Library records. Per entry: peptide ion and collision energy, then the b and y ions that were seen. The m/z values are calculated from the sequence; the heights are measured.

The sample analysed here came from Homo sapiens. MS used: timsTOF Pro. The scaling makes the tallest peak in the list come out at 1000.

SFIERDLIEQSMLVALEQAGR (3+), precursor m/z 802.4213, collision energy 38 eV
[431.227,374] b7^2
[431.236,53] y4
[560.279,398] y5
[616.320,760] b10^2
[633.336,509] b5
[659.836,608] b11^2
[673.363,1000] y6
[725.356,556] b12^2
[744.400,491] y7
[748.362,327] b6
[772.909,597] y14^2
[781.898,438] b13^2
[829.451,146] y15^2
[843.468,713] y8
[861.446,497] b7
[866.951,427] b15^2
[956.552,333] y9
[974.531,392] b8
[1029.536,450] y18^2
[1086.078,579] y19^2
[1087.593,193] y10
[1103.573,749] b9
[1159.612,614] y20^2
[1174.625,257] y11
[1231.632,129] b10
[1302.683,374] y12
[1318.664,246] b11
[1449.704,316] b12

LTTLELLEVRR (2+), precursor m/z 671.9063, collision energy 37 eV
[430.288,1000] y3
[558.313,512] b5
[559.331,816] y4
[672.415,624] y5
[785.499,448] y6
[913.524,456] b8
[1027.626,240] y8
[1128.674,312] y9

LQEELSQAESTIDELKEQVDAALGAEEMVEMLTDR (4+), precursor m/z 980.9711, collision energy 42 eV
[290.146,743] y2
[391.194,503] y3
[500.235,469] b4
[504.278,297] y4
[613.319,349] b5
[635.318,674] y5
[700.351,280] b6
[747.352,560] y13^2
[764.361,1000] y6
[863.429,651] y7
[899.447,411] b8
[972.476,292] b17^2
[994.470,509] y8
[1028.490,314] b9
[1036.505,434] b18^2
[1086.039,640] b19^2
[1115.521,246] b10
[1123.512,600] y9
[1143.553,440] b20^2
[1174.577,406] y21^2
[1179.071,292] b21^2
[1214.590,497] b22^2
[1252.555,131] y10
[1299.643,337] b24^2
[1323.592,383] y11
[1573.723,309] b14

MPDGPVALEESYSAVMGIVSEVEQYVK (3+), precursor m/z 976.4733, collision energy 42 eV
[537.303,439] y4
[597.270,106] b6
[666.346,322] y5
[668.307,367] b7
[691.355,422] y12^2
[765.414,294] y6
[776.408,494] y14^2
[894.457,483] y7
[910.434,450] b9
[981.489,1000] y8
[1039.476,311] b10
[1080.557,444] y9
[1126.509,206] b11
[1130.556,306] y20^2
[1193.641,472] y10
[1250.663,317] y11
[1289.572,289] b12
[1381.703,261] y12
[1447.641,200] b14
[1480.772,283] y13

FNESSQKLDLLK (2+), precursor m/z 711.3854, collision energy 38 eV
[373.281,898] y3
[391.161,509] b3
[488.308,1000] y4
[601.392,852] y5
[729.487,741] y6
[857.545,204] y7
[944.578,731] y8
[1031.609,694] y9
[1049.490,269] b9
[1160.652,491] y10
[1162.574,259] b10
[1275.658,83] b11

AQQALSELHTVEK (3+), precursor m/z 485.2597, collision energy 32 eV
[276.155,496] y2
[328.162,412] b3
[375.224,809] y3
[428.232,1000] y7^2
[471.748,588] y8^2
[476.271,611] y4
[528.290,611] y9^2
[540.278,557] b10^2
[613.330,496] y5
[726.414,527] y6
[855.457,595] y7
[942.489,374] y8
[1055.573,427] y9
[1126.610,649] y10

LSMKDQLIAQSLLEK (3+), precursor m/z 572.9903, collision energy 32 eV
[502.324,493] y4
[589.356,642] y5
[703.344,426] b6
[717.414,1000] y6
[788.451,331] y7
[816.428,514] b7
[901.535,426] y8

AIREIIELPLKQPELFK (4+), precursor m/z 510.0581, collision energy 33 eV
[348.724,860] b6^2
[407.265,713] y3
[470.272,451] b4
[583.356,305] b5
[633.361,1000] y5
[671.392,408] y11^2
[696.440,451] b6
[761.419,159] y6
[825.483,354] b7
[889.514,171] y7
[1002.598,67] y8